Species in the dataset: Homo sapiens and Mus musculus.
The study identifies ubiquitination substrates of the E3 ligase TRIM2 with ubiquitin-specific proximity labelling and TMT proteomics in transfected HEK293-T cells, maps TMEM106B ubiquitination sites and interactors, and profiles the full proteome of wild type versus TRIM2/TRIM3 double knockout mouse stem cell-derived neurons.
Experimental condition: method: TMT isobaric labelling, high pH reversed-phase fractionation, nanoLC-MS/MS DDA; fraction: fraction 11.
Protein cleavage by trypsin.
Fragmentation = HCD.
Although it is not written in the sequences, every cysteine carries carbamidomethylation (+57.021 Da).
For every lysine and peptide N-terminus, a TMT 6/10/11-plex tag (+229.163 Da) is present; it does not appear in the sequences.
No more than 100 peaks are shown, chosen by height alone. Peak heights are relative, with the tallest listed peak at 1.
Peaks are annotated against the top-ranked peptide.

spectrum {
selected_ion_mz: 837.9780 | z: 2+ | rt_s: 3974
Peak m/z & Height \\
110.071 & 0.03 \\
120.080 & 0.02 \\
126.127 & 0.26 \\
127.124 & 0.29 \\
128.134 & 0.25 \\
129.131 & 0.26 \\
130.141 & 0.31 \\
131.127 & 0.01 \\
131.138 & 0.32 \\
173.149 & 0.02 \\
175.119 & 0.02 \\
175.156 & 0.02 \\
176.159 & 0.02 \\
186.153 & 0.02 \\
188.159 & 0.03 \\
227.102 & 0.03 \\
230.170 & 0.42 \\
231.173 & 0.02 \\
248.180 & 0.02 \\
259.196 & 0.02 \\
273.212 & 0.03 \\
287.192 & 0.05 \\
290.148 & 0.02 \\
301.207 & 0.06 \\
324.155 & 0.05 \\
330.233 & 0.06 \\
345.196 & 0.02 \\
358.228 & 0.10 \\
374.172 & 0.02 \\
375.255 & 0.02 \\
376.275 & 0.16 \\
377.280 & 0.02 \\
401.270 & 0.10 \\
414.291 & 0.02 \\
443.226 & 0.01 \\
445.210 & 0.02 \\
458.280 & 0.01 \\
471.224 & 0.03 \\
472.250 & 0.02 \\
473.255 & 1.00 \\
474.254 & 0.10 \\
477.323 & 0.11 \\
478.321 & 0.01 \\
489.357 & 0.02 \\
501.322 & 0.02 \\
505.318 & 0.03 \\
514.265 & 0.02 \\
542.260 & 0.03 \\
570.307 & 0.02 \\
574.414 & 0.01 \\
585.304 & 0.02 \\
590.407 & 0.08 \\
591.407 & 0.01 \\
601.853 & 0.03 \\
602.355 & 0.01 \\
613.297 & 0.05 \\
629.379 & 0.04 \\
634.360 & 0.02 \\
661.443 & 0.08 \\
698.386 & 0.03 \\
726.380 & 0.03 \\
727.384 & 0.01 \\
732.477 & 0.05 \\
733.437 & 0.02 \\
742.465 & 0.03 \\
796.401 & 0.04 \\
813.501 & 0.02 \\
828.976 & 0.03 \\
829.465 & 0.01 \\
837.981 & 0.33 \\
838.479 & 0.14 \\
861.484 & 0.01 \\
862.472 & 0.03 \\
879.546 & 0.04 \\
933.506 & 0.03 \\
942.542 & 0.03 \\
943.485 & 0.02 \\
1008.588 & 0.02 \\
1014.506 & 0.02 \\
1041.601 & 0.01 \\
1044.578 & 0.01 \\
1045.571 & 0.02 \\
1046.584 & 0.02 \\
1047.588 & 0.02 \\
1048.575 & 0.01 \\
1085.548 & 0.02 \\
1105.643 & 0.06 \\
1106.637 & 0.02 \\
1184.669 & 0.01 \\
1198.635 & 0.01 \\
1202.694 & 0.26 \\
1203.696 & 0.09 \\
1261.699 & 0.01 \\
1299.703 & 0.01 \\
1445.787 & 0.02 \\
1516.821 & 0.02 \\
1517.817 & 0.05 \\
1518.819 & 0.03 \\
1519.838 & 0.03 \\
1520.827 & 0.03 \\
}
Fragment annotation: 376.275 y1 +K; 477.323 y2 +T; 590.407 y3 +L; 661.443 y4 +A; 732.477 y5 +A; 879.546 y6 +F; 1008.588 y7 +E; 1105.643 y8 +P; 1202.694 y9 +P; 601.853 y9++; 287.192 b1 +G; 358.228 b2 +A; 473.255 b3 +D; 570.307 b4 +P; 796.401 b6 +PE; 1014.506 b8 +FA; 1085.548 b9 +A; 1198.635 b10 +L; 1299.703 y10-H2O; 259.196 a1; 330.233 a2; 828.976 p-H2O++; 829.465 p-NH3++; 837.981 p++; 227.102 internal-PE; 290.148 internal-FAA; 324.155 internal-PPE; 374.172 internal-PEF; 445.210 internal-PEFA; 471.224 internal-PPEF; 542.260 internal-PPEFA; 613.297 internal-PPEFAA; 120.080 F immonium; 230.170 tag ion; 126.127 reporter; 127.124 reporter; 128.134 reporter; 129.131 reporter; 130.141 reporter; 131.138 reporter; 231.173 tag ion isotope; 377.280 y1 isotope; 474.254 b3 isotope; 591.407 y3 isotope; 602.355 y9++ isotope; 838.479 p++ isotope; 1106.637 y8 isotope; 1203.696 y9 isotope
Sequence: GADPPEFAALTK (confidence 99%)
Monoisotopic mass: 1673.9394 Da
Precursor mass error: +1.2 ppm
Cleavages seen: 11 of 11
Stretches of unproven order: none